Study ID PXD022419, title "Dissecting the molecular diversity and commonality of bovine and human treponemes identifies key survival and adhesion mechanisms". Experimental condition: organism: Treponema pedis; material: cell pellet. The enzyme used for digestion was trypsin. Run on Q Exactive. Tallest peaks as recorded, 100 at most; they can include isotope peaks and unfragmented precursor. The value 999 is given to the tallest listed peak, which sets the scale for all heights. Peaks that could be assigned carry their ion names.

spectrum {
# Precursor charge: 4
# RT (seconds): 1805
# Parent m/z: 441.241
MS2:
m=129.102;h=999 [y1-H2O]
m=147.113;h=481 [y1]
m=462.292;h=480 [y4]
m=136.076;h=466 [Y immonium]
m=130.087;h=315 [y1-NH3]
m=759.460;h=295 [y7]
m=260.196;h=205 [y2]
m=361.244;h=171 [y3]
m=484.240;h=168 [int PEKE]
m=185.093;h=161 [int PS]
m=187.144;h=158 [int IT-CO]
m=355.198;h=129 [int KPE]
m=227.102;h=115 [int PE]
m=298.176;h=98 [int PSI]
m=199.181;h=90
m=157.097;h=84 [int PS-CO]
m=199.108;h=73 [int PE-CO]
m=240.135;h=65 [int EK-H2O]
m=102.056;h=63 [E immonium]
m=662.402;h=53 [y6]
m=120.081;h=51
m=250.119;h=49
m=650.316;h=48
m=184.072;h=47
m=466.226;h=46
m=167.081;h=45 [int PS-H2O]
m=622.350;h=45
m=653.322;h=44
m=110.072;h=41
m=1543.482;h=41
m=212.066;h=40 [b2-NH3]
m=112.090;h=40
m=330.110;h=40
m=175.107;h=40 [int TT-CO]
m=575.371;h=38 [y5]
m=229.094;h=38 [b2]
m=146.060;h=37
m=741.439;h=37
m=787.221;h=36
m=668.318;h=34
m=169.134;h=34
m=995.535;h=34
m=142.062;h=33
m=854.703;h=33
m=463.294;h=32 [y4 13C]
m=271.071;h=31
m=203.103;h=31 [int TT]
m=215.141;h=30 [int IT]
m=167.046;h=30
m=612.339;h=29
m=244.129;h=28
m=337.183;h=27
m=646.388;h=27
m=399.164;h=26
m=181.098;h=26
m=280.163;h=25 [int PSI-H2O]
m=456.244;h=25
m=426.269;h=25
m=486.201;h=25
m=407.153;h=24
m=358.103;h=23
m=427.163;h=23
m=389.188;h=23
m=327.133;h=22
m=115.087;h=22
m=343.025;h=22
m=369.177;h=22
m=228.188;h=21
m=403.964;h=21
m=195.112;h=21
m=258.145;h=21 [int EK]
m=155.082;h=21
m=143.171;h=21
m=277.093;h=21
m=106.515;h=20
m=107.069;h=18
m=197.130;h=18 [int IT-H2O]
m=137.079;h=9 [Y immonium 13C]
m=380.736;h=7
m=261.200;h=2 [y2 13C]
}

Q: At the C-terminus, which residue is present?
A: Lysine, i.e. K.

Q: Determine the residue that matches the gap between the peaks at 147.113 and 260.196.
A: Measured gap 113.083 versus residue mass 113.084: a match to leucine or isoleucine (L/I).

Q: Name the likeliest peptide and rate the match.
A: NNYKPEKEPSITTLK
Confidence: 99%

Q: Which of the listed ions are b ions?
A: b2.

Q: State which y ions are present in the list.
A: y1, y2, y3, y4, y5, y6 and y7.

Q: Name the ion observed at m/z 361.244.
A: m/z: 361.244 | Ion: y3 | Description: the last 3 residues (TLK), charge 1+